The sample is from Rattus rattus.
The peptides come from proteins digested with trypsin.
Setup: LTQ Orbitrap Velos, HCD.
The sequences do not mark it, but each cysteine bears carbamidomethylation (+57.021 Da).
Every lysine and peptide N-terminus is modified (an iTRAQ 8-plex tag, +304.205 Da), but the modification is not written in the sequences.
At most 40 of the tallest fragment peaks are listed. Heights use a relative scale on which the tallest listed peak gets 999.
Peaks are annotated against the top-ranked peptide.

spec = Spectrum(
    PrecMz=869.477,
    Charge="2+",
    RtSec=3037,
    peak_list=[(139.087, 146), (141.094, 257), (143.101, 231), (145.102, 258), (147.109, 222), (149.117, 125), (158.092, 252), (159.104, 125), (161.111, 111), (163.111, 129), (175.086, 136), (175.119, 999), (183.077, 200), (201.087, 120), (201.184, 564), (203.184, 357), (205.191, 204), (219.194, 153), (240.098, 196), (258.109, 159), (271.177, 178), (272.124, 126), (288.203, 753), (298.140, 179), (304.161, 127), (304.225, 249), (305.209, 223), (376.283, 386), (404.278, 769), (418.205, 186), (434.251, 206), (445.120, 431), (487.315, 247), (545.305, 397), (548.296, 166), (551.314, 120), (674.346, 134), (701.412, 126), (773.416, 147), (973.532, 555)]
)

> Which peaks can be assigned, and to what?
175.119 (y(1)+), 288.203 (y(2)+), 545.305 (y(4)+), 674.346 (y(5)+), 773.416 (y(6)+), 973.532 (y(8)+), 404.278 (b(1)+), 551.314 (b(2)+), 158.092 (y(1)-NH3+), 271.177 (y(2)-NH3+), 487.315 (b(2)-CH4SO+), 701.412 (b(4)-CH4SO+), 376.283 (a(1)+), 240.098 (internal-EQ-H2O), 258.109 (internal-EQ), 305.209 (cleaved tag)

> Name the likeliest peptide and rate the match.
VM(ox)VDSLVEQEIR
How sure: fairly confident
Runners-up: none found

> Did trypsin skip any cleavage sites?
Zero missed sites.

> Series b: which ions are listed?
b1 and b2.